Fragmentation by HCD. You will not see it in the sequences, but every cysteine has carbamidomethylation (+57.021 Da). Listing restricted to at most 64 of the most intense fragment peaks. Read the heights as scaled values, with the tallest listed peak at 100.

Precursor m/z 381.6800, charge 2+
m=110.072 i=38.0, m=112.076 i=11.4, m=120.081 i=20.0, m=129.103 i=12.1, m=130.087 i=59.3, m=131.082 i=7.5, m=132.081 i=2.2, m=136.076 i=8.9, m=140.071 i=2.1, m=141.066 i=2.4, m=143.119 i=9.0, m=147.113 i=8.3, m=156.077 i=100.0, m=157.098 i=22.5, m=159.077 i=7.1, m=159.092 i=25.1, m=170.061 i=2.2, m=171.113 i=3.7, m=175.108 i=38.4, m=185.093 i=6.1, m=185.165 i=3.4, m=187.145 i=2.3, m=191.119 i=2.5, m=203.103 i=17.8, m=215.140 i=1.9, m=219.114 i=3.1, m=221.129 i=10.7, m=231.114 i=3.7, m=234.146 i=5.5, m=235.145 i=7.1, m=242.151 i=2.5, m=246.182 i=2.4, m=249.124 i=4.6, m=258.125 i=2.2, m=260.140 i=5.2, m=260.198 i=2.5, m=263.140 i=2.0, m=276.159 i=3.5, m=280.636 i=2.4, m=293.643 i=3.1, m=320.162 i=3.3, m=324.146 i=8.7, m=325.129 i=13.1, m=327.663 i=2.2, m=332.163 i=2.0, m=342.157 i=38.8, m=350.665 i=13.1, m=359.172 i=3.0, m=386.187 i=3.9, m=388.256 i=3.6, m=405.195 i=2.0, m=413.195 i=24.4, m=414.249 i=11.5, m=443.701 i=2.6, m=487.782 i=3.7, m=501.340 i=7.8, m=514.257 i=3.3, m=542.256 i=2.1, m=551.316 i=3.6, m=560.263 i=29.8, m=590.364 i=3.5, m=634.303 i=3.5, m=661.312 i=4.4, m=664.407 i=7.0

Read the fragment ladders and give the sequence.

The precursor's neutral mass is 761.345 Da, given m/z 381.6800 and charge 2+.

Series: y; read from: C-terminus; start: water plus a proton (19.018):
y1 156.077: +137.059 = H
y2 342.157: +186.080 = W
y3 413.195: +71.038 = A
y4 560.263: +147.068 = F
y5 661.312: +101.049 = T
Remainder from the last y ion to MH+: 101.04 = T

The peptide TTFAWH is the match, with a theoretical mass of 761.350 Da.

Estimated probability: 90%
Annotated peaks:
110.072: immonium H
120.081: immonium F
156.077: y_1
159.092: immonium W
175.108: a_2
185.093: b_2-H2O
191.119: internal FA-CO
203.103: b_2
219.114: internal FA
221.129: internal TF-CO
231.114: internal TF-H2O
249.124: internal TF
258.125: internal AW
280.636: y_4^2+
320.162: internal TFA
324.146: y_2-H2O
332.163: b_3-H2O
342.157: y_2
405.195: internal FAW
413.195: y_3
542.256: y_4-H2O
560.263: y_4
661.312: y_5